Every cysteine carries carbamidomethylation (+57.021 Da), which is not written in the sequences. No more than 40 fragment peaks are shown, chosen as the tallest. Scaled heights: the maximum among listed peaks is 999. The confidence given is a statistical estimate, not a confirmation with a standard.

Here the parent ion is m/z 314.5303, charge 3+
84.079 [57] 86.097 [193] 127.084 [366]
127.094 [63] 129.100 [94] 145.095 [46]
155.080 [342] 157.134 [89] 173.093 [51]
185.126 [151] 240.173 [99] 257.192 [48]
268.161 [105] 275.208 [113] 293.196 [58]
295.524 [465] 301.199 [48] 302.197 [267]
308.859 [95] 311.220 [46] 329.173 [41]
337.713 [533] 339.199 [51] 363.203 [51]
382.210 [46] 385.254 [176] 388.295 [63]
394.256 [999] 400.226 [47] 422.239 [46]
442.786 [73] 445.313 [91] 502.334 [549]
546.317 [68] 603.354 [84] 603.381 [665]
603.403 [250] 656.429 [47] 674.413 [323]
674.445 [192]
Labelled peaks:
mz,ion
275.208,y2 +KK
388.295,y3 +I
445.313,y4 +G
502.334,y5 +G
603.381,y6 +T
302.197,y6^2+
674.413,y7 +A
337.713,y7^2+
394.256,y8^2+ +L
442.786,y9^2+ +P
295.524,y9^3+
155.080,b2 +GP
268.161,b3 +L
339.199,b4 +A
385.254,y8-H2O^2+
422.239,b5-H2O
127.084,a2
240.173,a3
308.859,precursor-NH3^3+
145.095,AT-CO internal
173.093,AT internal
86.097,Imm-L/I
Plausible peptides:
1. GPLATGGIKK, almost certain
Elemental formula: C42H76N12O12; Theoretical neutral mass: 940.5706 Da; Error: -1.6 ppm; Matched intensity: 79%; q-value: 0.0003; Neutral mass: 940.569 Da

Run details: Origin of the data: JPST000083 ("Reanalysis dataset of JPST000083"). The specimen is from Homo sapiens. Sample conditions: strain: 414C2 induced pluripotent stem cell line; material: cells. Protease used: trypsin. Tandem mass spectra were obtained on TripleTOF 5600.